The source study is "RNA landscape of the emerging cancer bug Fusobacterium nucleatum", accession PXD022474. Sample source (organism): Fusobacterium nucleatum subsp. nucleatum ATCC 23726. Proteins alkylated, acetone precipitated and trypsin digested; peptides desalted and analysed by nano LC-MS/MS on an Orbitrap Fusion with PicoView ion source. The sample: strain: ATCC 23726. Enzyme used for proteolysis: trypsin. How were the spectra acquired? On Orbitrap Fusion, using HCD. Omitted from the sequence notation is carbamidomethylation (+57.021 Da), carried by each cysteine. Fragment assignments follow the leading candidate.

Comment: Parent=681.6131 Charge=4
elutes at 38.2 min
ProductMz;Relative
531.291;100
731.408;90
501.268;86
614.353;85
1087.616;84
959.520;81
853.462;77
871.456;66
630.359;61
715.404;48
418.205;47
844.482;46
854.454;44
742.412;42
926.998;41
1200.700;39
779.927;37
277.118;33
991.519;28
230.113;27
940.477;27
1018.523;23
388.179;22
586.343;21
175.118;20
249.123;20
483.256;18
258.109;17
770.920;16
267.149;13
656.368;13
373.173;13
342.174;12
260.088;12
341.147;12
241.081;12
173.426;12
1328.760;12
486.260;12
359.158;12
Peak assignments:
| m/z | ion |
|---|---|
| 175.118 | y1 |
| 418.205 | y3 |
| 531.291 | y4 |
| 630.359 | y5 |
| 731.408 | y6 |
| 959.520 | y8 |
| 1087.616 | y9 |
| 1200.700 | y10 |
| 1328.760 | y11 |
| 715.404 | y12 2+ |
| 779.927 | y13 2+ |
| 853.462 | y14 2+ |
| 926.998 | y15 2+ |
| 991.519 | y16 2+ |
| 388.179 | b4 |
| 501.268 | b5 |
| 614.353 | b6 |
| 742.412 | b7 |
| 871.456 | b8 |
| 1018.523 | b9 |
| 940.477 | b16 2+ |
| 656.368 | y11-NH3 2+ |
| 770.920 | y13-H2O 2+ |
| 483.256 | b5-H2O |
| 230.113 | int(TQ) |
| 249.123 | int(EF-CO) |
| 258.109 | int(QE) |
| 260.088 | int(SGD) |
| 277.118 | int(EF) |
| 341.147 | int(ETQ-H2O) |
| 359.158 | int(ETQ) |
| 373.173 | int(SGDL) |
Sequences that fit:
1. KSGDLLQEFFETQIKDITVLNER | secure
Monoisotopic mass: 2722.4178 Da
Mass error: +2.0 ppm
Cleavages seen: 18 of 22
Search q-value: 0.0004
Species: Fusobacterium nucleatum
Residues whose order the peaks leave open: K1-D4, N21-E22